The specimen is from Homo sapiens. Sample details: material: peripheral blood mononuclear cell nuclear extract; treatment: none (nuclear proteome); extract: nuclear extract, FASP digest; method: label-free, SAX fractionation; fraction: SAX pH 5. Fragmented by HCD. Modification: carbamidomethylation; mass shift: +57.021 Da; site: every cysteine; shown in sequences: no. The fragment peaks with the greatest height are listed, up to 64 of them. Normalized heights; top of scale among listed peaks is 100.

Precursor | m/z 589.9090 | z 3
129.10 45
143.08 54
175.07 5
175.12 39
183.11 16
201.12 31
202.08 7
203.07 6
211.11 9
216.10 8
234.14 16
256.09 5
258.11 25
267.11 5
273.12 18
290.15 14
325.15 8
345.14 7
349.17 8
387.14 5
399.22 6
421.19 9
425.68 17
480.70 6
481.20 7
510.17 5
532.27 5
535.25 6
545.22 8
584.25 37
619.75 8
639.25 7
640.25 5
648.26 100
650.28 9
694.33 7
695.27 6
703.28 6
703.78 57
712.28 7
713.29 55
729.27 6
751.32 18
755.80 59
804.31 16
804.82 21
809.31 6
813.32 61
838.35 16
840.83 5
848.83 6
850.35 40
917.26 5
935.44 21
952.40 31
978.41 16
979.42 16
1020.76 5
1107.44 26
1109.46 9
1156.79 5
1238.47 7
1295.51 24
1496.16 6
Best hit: AADSQGMEQHEYMDR
Confidence: 99%
Modifications: none
Elemental formula: C70H106N22O28S2
Precursor error: +3.6 ppm
Intensity explained: 70%
From protein: Ragulator complex protein LAMTOR1 (LAMTOR1, Q6IAA8)
Taxon: Homo sapiens
Precursor neutral mass: 1766.705 Da
Order not shown by the fragments: none
Fragment annotation: y(1) (175.12) | y(2) (290.15) | y(3) (421.19) | y(4) (584.25) | y(5) (713.29) | y(6) (850.35) | y(6)++ (425.68) | y(7) (978.41) | y(8) (1107.44) | y(9)++ (619.75) | y(10) (1295.51) | y(10)++ (648.26) | y(11)++ (712.28) | y(12)++ (755.80) | y(13)++ (813.32) | y(14)++ (848.83) | b(2) (143.08) | b(3) (258.11) | b(4) (345.14) | y(2)-NH3 (273.12) | y(7)-H2O++ (480.70) | y(8)-H2O++ (545.22) | y(10)-H2O++ (639.25) | y(11)-H2O++ (703.28) | y(11)-NH3++ (703.78) | y(13)-H2O++ (804.31) | int DS-CO (175.07) | int DS (203.07) | int SQ (216.10) | y(7)-H2O++ isotope (481.20) | y(13)-H2O++ isotope (804.82) | y(7) isotope (979.42)